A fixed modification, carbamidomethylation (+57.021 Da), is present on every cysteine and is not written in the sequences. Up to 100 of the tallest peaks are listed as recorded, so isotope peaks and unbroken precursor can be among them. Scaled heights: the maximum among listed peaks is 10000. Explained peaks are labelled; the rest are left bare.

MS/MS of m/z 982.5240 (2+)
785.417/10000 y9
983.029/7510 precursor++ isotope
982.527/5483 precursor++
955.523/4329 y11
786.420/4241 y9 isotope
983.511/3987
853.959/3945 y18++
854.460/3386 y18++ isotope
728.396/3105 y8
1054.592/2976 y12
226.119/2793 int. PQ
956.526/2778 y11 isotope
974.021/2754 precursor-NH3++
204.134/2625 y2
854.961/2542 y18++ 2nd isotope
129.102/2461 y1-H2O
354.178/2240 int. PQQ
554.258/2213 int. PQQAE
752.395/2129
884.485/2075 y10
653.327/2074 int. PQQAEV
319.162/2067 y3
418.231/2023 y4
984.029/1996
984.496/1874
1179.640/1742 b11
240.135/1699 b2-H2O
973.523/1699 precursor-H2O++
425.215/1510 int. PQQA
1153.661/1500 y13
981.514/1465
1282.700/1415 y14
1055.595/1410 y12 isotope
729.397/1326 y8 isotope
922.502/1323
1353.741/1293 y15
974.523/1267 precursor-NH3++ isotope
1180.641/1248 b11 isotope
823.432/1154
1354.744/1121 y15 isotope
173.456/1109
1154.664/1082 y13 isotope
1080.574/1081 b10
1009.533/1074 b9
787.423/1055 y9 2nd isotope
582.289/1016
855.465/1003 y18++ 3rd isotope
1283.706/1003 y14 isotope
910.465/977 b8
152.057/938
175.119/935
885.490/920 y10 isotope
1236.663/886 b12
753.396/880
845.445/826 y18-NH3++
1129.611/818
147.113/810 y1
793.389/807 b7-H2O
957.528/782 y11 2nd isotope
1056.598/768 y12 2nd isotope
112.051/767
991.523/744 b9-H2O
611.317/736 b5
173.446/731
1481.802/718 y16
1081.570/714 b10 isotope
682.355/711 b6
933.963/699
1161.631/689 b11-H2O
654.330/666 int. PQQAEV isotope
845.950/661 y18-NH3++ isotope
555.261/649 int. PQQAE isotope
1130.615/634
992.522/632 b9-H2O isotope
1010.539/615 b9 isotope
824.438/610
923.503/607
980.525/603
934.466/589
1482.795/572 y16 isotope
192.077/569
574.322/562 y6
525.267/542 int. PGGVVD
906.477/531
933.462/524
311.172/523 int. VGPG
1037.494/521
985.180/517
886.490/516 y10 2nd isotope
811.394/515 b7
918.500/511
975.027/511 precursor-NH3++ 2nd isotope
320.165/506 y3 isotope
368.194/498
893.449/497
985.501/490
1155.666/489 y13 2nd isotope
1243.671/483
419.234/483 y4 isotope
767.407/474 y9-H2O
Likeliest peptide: EKPQQAEVVAVGPGGVVDGK
ID confidence: almost certain
PTMs: none
Elemental formula: C85H142N24O29
Theoretical neutral mass: 1963.0375 Da
Mass error: -2.0 ppm
Intensity explained: 80%
Cleavages seen: 15 of 19
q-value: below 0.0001
Neutral mass: 1963.033 Da
Order taken from the database: E1-K2, P3-Q4, P13-G14, G15-V16

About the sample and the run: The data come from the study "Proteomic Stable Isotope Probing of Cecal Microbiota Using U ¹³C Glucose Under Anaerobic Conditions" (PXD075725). Sample details: organism: mouse cecal microbiota; treatment: 100% U-13C glucose labelling; medium: deoxygenated M9 medium with 0.3 g/L sodium thioglycolate; setting: anaerobic incubation. The protease used was trypsin. Run on Orbitrap Fusion Lumos, fragmented with HCD.